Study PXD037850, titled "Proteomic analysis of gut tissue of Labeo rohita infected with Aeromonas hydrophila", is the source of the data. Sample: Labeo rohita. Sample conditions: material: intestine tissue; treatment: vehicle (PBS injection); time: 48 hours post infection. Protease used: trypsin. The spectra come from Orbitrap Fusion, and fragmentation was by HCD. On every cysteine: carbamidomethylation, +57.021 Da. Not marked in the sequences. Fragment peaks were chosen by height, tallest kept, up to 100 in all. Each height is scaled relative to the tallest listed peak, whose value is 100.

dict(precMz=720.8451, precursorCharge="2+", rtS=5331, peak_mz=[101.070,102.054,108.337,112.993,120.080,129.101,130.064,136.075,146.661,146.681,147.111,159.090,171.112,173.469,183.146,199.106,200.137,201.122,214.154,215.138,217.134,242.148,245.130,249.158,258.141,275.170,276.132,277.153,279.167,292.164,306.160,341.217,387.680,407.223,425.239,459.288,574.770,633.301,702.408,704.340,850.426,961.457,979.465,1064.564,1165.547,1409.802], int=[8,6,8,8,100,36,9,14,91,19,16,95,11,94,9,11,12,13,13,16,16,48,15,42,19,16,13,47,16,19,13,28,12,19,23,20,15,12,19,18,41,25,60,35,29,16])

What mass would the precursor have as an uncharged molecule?
Subtract 1.00728 from the m/z and multiply the result by 2: 1439.676 Da.

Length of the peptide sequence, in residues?
Peptide length = 12 residues.

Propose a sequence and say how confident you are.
{"AGFWEEFDALQK": 0.99}

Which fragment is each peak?
a2 at 101.070, imm E at 102.054, imm F at 120.080, y1-H2O at 129.101, y1 at 147.111, imm W at 159.090, y2-NH3 at 258.141, y2 at 275.170, b3 at 276.132, y4 at 459.288, y7 at 850.426, y8-H2O at 961.457, y8 at 979.465, y9 at 1165.547

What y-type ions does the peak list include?
y1, y2, y4, y7, y8 and y9.

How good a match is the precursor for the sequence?
Calculation gives m/z 720.8433, hence an error of +2.4 ppm.

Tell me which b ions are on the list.
b3.

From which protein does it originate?
protein-tyrosine-phosphatase (ROHU_036166, A0A498NJC5), residues 2055 to 2066 (shared; other genes: 1).